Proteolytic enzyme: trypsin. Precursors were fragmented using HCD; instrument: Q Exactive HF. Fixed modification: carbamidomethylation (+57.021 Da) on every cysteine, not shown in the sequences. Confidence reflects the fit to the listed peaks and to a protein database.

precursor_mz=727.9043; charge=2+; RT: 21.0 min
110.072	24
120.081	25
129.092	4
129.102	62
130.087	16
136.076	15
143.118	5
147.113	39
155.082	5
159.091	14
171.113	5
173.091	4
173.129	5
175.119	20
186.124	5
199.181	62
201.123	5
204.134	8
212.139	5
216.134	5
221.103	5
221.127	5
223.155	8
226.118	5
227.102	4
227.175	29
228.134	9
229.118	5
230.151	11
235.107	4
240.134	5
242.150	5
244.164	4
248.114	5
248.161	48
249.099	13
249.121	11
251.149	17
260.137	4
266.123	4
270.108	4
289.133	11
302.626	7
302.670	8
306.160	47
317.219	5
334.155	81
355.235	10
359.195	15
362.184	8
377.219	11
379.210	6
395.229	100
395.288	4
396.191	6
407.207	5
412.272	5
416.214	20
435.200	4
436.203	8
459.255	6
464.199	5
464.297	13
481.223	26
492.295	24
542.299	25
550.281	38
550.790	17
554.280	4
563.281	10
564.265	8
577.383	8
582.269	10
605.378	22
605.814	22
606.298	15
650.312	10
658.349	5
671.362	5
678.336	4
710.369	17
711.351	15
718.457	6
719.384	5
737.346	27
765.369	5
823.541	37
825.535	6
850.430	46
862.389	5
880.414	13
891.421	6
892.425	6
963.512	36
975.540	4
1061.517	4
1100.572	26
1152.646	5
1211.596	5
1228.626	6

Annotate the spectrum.
imm(H) = 110.072, imm(F) = 120.081, y1-H2O = 129.102, y1-NH3 = 130.087, y1 = 147.113, a2 = 199.181, b2 = 227.175, int GPD = 270.108, b3 = 355.235, y3 = 359.195, int LQH = 379.210, y4 = 416.214, a4 = 464.297, b4 = 492.295, y10^2 = 550.790, y5 = 563.281, a5 = 577.383, b5 = 605.378, y11-H2O^2 = 605.814, y11-NH3^2 = 606.298, y6 = 650.312, y12^2 = 671.362, b6 = 718.457, parent-NH3^2 = 719.384, y7 = 737.346, y8 = 850.430, y9 = 963.512, y10 = 1100.572, y11-NH3 = 1211.596, y11 = 1228.626

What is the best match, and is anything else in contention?
LLQHIISSFGPDK
Certainty: 99%
Lower-ranked matches: n/a

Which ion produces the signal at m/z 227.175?
Ion b2 is the peak at m/z 227.175: the first 2 residues (LL), charge 1+.

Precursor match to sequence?
The error is +0.8 ppm relative to the theoretical m/z of 727.9037.

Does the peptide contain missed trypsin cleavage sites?
No.

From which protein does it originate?
3-hydroxyisobutyryl-CoA hydrolase (LOC100823548, I1GXN4), residues 285 to 297.